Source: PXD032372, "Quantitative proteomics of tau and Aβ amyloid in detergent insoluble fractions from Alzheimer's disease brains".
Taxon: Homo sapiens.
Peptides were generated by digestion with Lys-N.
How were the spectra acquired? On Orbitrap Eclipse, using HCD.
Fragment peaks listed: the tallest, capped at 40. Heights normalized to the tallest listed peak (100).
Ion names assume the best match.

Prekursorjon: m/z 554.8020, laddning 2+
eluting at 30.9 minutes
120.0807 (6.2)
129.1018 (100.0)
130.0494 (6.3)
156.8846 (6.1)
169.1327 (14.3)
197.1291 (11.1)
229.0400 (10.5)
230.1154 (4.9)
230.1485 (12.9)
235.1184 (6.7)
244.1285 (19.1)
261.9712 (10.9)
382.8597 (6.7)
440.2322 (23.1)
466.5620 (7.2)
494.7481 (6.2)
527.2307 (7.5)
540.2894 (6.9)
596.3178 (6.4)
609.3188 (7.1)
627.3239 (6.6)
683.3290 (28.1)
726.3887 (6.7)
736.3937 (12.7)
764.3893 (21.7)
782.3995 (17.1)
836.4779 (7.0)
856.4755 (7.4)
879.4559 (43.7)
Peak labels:
ion	m/z
b2	230.1485
y2-H2O	235.1184
y8^2	440.2322
y6	683.3290
y7-H2O	764.3893
y7	782.3995
b8	856.4755
y8	879.4559
Assignment: KTPVSITEHP
Posterior probability: 0.90
Precursor error: -2.7 ppm; Cleavages seen: 4 of 9; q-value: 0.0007